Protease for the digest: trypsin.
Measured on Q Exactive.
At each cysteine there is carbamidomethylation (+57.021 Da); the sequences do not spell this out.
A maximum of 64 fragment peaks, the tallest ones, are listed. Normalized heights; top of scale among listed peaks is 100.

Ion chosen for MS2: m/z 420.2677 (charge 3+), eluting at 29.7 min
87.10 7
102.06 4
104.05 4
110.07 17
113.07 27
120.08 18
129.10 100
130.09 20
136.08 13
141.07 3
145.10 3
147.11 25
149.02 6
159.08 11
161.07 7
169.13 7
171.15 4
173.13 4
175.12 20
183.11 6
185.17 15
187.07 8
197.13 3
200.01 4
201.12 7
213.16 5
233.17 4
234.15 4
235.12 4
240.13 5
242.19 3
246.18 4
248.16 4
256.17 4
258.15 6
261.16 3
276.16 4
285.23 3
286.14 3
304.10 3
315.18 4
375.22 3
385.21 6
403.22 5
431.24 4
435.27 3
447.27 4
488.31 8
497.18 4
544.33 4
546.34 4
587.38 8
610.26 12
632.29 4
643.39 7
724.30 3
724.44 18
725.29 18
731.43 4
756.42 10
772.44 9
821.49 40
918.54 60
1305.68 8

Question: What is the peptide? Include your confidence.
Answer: IKVPPHVLVEK, probability 0.99

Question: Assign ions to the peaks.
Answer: E immonium 102.06, H immonium 110.07, y1-H2O 129.10, y1-NH3 130.09, y1 147.11, b2 242.19, y2-H2O 258.15, y2 276.16, y3 375.22, internal-VPPH 431.24, internal-PHVL 447.27, y4 488.31, internal-PPHVL 544.33, internal-PHVLV 546.34, y5 587.38, internal-PPHVLV 643.39, y6 724.44, y7 821.49, y8 918.54

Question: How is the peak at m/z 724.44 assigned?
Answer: At m/z 724.44 the ion is y6, which denotes the last 6 residues (HVLVEK), charge 1+.